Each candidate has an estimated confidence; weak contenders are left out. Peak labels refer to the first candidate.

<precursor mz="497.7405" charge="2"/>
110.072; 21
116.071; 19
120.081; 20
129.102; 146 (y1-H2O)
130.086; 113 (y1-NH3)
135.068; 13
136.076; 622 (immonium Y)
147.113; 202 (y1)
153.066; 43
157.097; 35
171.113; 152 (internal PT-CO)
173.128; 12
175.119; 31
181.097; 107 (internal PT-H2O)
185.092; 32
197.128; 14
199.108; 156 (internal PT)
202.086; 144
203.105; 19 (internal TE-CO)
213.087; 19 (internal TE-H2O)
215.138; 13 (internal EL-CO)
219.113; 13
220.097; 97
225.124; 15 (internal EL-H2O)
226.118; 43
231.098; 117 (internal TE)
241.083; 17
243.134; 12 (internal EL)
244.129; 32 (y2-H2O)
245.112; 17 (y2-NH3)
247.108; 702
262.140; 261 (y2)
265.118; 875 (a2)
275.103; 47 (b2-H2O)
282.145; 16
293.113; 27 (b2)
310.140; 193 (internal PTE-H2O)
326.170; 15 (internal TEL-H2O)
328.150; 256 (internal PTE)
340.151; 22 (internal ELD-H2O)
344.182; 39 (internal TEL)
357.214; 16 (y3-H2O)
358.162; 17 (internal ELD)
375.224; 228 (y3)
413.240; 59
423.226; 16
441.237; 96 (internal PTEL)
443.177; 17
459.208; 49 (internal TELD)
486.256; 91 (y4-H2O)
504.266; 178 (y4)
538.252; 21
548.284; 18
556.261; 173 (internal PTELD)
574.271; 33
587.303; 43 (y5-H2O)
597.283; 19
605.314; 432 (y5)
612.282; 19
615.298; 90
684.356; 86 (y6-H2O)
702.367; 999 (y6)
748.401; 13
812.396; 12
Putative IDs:
- EYPTELDK (0.99)
Mods: none
Elemental formula: C44H67N9O17
Calculated mass: 993.4655 Da
Explained intensity: 79%
Bonds covered: 6 of 7
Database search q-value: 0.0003
Stretches of unproven order: E1-Y2

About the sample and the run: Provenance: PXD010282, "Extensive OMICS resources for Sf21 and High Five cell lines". The study covers Spodoptera frugiperda and Trichoplusia ni. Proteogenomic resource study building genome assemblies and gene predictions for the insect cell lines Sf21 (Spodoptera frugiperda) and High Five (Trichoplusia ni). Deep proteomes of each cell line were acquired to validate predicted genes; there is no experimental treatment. Experimental condition: strain: Sf21; material: cells; extract: tryptic peptides, high pH reversed-phase prefractionated; method: MaxQuant Andromeda peak list, HCD FTMS. The protease used was trypsin. Where isotope peaks gave a fragment's charge, it was converted to its singly charged m/z.